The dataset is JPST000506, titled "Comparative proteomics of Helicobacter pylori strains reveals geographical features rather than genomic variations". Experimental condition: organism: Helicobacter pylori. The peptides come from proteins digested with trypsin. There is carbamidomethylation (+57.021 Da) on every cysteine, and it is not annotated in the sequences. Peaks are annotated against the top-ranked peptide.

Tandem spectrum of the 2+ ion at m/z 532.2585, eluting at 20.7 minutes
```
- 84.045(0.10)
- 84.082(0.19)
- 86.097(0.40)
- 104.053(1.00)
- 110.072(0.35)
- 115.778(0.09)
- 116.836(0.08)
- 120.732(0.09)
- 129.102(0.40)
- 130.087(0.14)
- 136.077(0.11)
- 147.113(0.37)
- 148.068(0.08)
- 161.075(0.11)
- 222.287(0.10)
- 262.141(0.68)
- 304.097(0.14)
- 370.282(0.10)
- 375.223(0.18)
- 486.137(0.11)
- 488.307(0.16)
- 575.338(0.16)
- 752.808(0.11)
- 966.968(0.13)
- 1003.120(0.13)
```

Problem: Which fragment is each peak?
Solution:
84.082 K-NH3 immonium
86.097 L/I immonium
104.053 M immonium
129.102 y(1)-H2O
130.087 y(1)-NH3
147.113 y(1)
161.075 a(2)
262.141 y(2)
304.097 b(3)
375.223 y(3)
488.307 y(4)
575.338 y(5)

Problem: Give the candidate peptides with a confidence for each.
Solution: {"MGDNASLIDK": "99%"}

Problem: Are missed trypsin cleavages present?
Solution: No.

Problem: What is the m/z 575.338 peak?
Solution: m/z 575.338 corresponds to y(5), i.e. the last 5 residues (SLIDK), charge 1+.